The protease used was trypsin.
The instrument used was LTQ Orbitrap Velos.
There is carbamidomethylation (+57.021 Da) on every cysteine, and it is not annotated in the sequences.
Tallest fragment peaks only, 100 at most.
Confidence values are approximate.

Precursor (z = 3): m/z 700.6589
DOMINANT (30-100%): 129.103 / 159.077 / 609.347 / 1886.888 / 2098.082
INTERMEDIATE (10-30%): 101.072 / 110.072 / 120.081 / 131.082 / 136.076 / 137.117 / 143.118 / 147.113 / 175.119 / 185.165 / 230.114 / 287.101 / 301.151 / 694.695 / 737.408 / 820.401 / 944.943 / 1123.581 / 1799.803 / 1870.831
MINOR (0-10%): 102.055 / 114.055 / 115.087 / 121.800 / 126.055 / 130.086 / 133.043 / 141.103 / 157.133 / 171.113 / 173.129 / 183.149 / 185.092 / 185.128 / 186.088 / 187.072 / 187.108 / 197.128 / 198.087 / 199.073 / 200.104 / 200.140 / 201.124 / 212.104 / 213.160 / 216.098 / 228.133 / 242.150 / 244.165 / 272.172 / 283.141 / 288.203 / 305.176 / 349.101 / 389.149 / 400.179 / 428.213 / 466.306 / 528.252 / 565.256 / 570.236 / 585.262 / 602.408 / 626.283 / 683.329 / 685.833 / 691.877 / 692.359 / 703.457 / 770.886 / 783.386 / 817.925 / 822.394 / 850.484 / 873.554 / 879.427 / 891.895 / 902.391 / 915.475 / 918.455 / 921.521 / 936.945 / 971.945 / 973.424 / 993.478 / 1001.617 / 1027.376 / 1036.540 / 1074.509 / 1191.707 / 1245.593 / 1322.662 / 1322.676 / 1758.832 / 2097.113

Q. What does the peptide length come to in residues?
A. 20 residues in total.

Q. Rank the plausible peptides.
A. SAAACGMEAQSDAIQPSHIR (very high)

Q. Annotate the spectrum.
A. 101.072: immonium Q, 102.055: immonium E, 110.072: immonium H, 131.082: a2, 133.043: immonium C(cam), 159.077: b2, 175.119: y1, 212.104: b3-H2O, 230.114: b3, 283.141: b4-H2O, 288.203: y2, 301.151: b4, 305.176: y5++, 349.101: internal CGM, 389.149: internal GMEA, 428.213: internal DAIQ, 609.347: y5, 737.408: y6, 783.386: y14-NH3++, 820.401: y15++, 850.484: y7, 891.895: y16-NH3++, 921.521: y8, 1036.540: y9, 1123.581: y10, 1322.676: y12, 1799.803: y16, 1870.831: y17

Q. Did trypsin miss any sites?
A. Count: 0.

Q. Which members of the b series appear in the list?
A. b2, b3 and b4.

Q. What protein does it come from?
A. SPT3 homolog, SAGA and STAGA complex (SUPT3H, A0A8V0Y0X8), residues 385 to 404 (shared; other genes: 1).